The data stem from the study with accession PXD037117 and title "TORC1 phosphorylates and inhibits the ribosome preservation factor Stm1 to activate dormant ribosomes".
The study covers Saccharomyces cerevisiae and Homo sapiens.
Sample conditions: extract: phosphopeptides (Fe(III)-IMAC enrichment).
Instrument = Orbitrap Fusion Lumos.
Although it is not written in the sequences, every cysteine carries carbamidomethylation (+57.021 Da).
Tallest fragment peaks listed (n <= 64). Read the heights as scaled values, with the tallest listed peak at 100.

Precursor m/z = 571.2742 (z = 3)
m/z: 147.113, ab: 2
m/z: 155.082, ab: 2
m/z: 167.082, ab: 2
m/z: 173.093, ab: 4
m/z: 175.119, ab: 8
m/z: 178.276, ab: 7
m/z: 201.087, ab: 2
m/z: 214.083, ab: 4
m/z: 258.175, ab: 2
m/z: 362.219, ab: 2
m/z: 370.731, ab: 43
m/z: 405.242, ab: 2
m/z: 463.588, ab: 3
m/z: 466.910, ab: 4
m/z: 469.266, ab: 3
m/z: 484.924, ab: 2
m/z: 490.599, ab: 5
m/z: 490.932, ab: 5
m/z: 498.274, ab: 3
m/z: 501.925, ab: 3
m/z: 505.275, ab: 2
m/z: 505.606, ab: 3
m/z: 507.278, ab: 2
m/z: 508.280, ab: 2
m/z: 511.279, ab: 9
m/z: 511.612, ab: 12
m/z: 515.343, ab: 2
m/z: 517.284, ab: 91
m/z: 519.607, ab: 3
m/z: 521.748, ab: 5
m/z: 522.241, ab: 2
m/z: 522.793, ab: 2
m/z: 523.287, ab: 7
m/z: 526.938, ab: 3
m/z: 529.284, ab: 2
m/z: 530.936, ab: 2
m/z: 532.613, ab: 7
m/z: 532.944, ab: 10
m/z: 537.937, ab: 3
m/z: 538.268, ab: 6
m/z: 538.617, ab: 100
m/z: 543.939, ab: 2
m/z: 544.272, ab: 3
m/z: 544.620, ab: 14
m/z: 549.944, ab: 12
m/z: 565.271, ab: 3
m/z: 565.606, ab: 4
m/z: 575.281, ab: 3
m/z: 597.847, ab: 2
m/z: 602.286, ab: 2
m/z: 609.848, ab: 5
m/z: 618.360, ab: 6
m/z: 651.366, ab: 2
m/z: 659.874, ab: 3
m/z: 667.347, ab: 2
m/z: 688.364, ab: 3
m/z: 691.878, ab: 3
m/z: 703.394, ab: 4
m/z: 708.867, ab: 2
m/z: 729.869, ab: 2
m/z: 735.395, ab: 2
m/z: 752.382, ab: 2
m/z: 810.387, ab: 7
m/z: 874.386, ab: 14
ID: GSSM(ox)GVRNS(ph)PQALRR
Conf.: very high
Formula: C64H115N26O25PS
Error: +1.3 ppm
Backbone bonds with an ion: 4 of 14
Neutral mass: 1710.801 Da
Order taken from the database: G1-M4, G5-S9, P10-Q11, A12-R14
Assignments:
* 538.617 = precursor-H3PO4+++
* 370.731 = y(6)++
* 874.386 = b(9)-H3PO4+
* 549.944 = precursor-CH4SO+++
* 175.119 = y(1)+
* 618.360 = y(11)-H3PO4++
* 565.606 = precursor-NH3+++
* 214.083 = b(3)-H2O+
* 691.878 = y(12)-H3PO4++
* 565.271 = precursor-H2O+++
* 667.347 = y(11)++
* 515.343 = y(4)+
* 258.175 = y(4)++
* 362.219 = y(6)-NH3++
* 735.395 = y(13)-H3PO4++
* 405.242 = y(7)-H3PO4++